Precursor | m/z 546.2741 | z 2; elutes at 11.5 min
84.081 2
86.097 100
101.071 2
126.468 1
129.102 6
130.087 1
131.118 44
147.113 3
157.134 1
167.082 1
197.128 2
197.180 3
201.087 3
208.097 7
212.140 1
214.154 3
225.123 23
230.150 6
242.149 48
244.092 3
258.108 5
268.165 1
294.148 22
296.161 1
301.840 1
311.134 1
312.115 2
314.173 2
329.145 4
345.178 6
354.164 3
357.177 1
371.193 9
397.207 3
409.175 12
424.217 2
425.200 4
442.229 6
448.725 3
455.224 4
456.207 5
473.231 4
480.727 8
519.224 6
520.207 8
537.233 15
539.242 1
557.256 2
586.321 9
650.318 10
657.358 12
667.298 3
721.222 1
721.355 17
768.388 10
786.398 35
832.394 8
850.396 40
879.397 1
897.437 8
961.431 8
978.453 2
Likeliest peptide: LQEAIQDM[+15.9949]K (prob. 99%)
Precursor mass error: +0.7 ppm
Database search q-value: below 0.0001
Protein: Eukaryotic translation initiation factor 2 subunit alpha (SMACR_00938, A0A8S8ZPQ3)
Location: 244-252
Species: Sordaria macrospora
Order taken from the database: none
Identified fragments:
84.081 2 imm(K-NH3)
86.097 100 imm(L/I)
101.071 2 imm(Q)
126.468 1 none
129.102 6 y1-H2O
130.087 1 y1-NH3
131.118 44 none
147.113 3 y1
157.134 1 none
167.082 1 none
197.128 2 none
197.180 3 none
201.087 3 int(EA)
208.097 7 none
212.140 1 none
214.154 3 a2
225.123 23 b2-NH3
230.150 6 y2-CH4SO
242.149 48 b2
244.092 3 int(QD)
258.108 5 int(QE)
268.165 1 none
294.148 22 y2
296.161 1 int(EAI-H2O)
301.840 1 none
311.134 1 int(QEA-H2O)
312.115 2 none
314.173 2 int(EAI)
329.145 4 int(QEA)
345.178 6 y3-CH4SO
354.164 3 b3-NH3
357.177 1 int(IQD)
371.193 9 b3
397.207 3 none
409.175 12 y3
424.217 2 b4-H2O
425.200 4 b4-NH3
442.229 6 b4
448.725 3 none
455.224 4 none
456.207 5 none
473.231 4 none
480.727 8 y8-H2O++
519.224 6 y4-H2O
520.207 8 y4-NH3
537.233 15 y4
539.242 1 none
557.256 2 none
586.321 9 y5-CH4SO
650.318 10 y5
657.358 12 y6-CH4SO
667.298 3 none
721.222 1 none
721.355 17 y6
768.388 10 none
786.398 35 y7-CH4SO
832.394 8 y7-H2O
850.396 40 y7
879.397 1 none
897.437 8 none
961.431 8 y8-NH3
978.453 2 y8

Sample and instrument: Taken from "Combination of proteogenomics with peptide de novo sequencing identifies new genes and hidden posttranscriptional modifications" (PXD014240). The sample was prepared from Sordaria macrospora. Protease for the digest: trypsin.